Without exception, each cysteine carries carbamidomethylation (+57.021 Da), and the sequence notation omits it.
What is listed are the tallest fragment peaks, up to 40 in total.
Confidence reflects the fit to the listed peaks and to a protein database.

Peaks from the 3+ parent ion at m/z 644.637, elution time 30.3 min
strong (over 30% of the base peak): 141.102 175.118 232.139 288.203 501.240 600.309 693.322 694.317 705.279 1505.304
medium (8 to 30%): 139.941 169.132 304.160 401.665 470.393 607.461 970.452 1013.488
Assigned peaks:
175.12,y1
232.14,y2
401.67,b8(2+)
501.24,y5
600.31,y6
705.28,b7
1013.49,y11-18
Peptide: RSDGSSDPVSSGTVVGPDGR 90%
PTMs: none
Chemical formula: C76H126N26O33
Matched intensity: 48%
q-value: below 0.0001
Protein: AttH domain-containing protein (NITMOv2_0465, A0A0K2G7H1)
Location: 278-297
Order not fixed by the main ion series: R1-D7, V9-V14, G16-D18

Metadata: Taxonomy: Nitrospira moscoviensis. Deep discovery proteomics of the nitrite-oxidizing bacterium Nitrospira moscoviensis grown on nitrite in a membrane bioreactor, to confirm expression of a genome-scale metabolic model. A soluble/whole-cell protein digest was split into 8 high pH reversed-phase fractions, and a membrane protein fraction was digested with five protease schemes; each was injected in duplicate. Experimental condition: run type: fraction series; strain: M-1; genome: NZ_CP011801.1; material: cells; medium: NOB mineral salts medium with nitrite; setting: membrane bioreactor, steady state; extract: soluble protein fraction, high pH reversed-phase fractionated; fraction: high pH fraction 8. The protease used was trypsin. Tandem mass spectra were obtained on Q Exactive.